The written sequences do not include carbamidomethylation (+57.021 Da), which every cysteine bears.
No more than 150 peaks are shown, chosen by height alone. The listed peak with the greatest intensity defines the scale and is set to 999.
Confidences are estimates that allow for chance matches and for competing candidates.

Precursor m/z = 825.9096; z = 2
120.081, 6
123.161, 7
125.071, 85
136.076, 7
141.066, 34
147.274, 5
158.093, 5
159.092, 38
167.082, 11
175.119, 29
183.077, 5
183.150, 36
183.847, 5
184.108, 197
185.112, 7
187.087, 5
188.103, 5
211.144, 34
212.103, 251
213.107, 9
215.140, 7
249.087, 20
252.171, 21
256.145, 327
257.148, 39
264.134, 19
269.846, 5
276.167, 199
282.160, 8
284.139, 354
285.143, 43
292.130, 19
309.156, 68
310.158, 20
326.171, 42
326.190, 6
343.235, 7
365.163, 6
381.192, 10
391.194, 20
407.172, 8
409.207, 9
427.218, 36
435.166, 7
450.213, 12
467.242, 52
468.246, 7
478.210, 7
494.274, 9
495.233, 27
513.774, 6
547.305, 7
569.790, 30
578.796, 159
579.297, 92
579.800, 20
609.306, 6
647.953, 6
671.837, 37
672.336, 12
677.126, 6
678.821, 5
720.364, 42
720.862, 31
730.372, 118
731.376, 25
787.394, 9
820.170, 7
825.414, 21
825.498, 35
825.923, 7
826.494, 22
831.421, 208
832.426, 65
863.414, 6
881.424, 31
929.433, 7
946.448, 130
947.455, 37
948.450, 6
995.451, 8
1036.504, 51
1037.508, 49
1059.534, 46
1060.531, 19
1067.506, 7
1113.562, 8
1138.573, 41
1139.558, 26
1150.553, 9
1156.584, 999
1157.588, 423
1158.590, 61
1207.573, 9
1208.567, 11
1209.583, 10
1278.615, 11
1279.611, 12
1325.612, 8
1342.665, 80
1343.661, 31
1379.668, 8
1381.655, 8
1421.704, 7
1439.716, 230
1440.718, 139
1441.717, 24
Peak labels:
mz,ion
175.119,y1
276.167,y2
391.194,y3
730.372,y6
831.421,y7
946.448,y8
1059.534,y9
1156.584,y10
578.796,y10++
1342.665,y11
671.837,y11++
1439.716,y12
720.364,y12++
141.066,b1
212.103,b2
309.156,b3
495.233,b4
158.093,y1-NH3
1138.573,y10-H2O
1139.558,y10-NH3
569.790,y10-H2O++
1421.704,y12-H2O
292.130,b3-NH3
478.210,b4-NH3
184.108,a2
467.242,a4
183.150,int. PL-CO
211.144,int. PL
256.145,int. PW-CO
284.139,int. PW
326.171,int. PLD
381.192,int. PWP
427.218,int. PLDT
494.274,int. PWPL
609.306,int. PWPLD
159.092,immonium W
185.112,a2 isotope
213.107,b2 isotope
257.148,int. PW-CO isotope
285.143,int. PW isotope
310.158,b3 isotope
468.246,a4 isotope
579.297,y10++ isotope
579.800,y10++ 2nd isotope
672.336,y11++ isotope
720.862,y12++ isotope
731.376,y6 isotope
832.426,y7 isotope
947.455,y8 isotope
1060.531,y9 isotope
1157.588,y10 isotope
1158.590,y10 2nd isotope
1343.661,y11 isotope
1440.718,y12 isotope
1441.717,y12 2nd isotope
Putative IDs:
  [Delta:H(2)C(2)]-NAPWPLDTPIEDTR	probable
PTMs: an acetaldehyde adduct on the N-terminus
Monoisotopic mass: 1649.8049 Da
Intensity explained: 88%
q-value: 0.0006
Observed mass: 1649.805 Da
Order not fixed by the main ion series: P9-E11

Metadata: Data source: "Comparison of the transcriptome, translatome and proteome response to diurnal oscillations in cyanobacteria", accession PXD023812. Source species: Synechocystis sp. PCC 6803 substr. GT-I. Conditions of this sample: strain: PCC 6803 substrain GT-I; material: cells; medium: BG-11; setting: turbidostat photobioreactor, artificial day-night light regime, 7% CO2. Digestion protease: trypsin. How were the spectra acquired? On Q Exactive HF, using HCD.